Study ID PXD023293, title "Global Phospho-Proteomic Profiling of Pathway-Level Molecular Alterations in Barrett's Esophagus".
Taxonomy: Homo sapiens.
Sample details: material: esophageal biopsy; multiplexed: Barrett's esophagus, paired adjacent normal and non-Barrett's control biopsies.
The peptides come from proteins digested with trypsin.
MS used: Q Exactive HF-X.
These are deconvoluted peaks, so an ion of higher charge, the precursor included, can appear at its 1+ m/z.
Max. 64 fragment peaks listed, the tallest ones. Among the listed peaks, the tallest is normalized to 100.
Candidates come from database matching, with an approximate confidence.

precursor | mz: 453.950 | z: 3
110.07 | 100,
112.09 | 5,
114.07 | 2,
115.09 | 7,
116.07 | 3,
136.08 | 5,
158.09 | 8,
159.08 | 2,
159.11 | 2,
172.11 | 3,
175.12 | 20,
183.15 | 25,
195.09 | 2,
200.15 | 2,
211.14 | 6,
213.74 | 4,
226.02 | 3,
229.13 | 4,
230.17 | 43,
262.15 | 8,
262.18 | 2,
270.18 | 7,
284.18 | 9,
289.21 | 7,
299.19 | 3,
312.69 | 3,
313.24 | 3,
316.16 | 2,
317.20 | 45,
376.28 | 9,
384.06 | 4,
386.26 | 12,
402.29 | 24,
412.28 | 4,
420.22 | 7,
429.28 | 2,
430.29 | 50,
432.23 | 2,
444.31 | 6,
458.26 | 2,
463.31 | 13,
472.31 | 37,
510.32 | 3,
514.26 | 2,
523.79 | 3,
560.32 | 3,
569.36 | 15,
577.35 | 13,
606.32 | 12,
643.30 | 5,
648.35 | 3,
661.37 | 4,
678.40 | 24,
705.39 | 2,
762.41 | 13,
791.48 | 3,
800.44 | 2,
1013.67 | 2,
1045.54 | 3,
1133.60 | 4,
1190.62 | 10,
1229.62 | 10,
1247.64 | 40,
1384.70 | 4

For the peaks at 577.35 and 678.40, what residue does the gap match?
Here the gap is 101.05, a match for threonine (T) with its residue mass of 101.05.

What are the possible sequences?
#1 NK(tmt)PITNSK(tmt) [almost certain, 99%]

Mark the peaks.
  230.17 whole tag
  376.28 y1
  444.31 a2
  463.31 y2
  472.31 b2
  560.32 y3-NH3
  569.36 b3
  577.35 y3
  661.37 y4-NH3
  678.40 y4
  791.48 y5

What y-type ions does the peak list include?
y1, y2, y3, y4 and y5.

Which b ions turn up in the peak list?
b2 and b3.

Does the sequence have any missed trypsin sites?
No site was missed.

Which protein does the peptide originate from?
Eukaryotic translation initiation factor 2A (EIF2A, Q9BY44), residues 453 to 460.